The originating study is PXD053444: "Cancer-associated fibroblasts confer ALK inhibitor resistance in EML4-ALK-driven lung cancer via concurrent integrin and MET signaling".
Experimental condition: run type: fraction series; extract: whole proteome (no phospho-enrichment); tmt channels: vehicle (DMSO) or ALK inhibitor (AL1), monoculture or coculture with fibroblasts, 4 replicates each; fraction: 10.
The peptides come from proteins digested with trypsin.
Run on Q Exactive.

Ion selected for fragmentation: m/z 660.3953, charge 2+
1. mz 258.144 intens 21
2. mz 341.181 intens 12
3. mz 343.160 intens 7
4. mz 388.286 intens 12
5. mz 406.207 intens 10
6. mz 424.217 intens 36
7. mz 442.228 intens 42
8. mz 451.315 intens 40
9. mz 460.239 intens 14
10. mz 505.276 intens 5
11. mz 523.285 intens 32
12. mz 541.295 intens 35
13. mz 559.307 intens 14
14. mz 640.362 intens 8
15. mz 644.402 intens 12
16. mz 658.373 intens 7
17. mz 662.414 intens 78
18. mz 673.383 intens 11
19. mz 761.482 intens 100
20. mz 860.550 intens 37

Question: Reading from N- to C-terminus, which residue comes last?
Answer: It is lysine (K).

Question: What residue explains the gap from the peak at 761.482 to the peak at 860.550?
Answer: Subtraction gives 99.068, which matches the residue mass of valine (V) (99.068).

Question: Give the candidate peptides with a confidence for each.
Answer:
- SAVTTVVNPK(tmtpro): firm, 98%

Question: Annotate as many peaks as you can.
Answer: 258.144: b3, 341.181: b4-H2O, 442.228: b5-H2O, 451.315: y1, 460.239: b5, 541.295: b6-H2O, 559.307: b6, 640.362: b7-H2O, 644.402: y3-H2O, 658.373: b7, 662.414: y3, 761.482: y4, 860.550: y5

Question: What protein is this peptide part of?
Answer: Integrin beta-1 (ITGB1, P05556), residues 785 to 794.

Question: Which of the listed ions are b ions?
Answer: b3, b5, b6 and b7.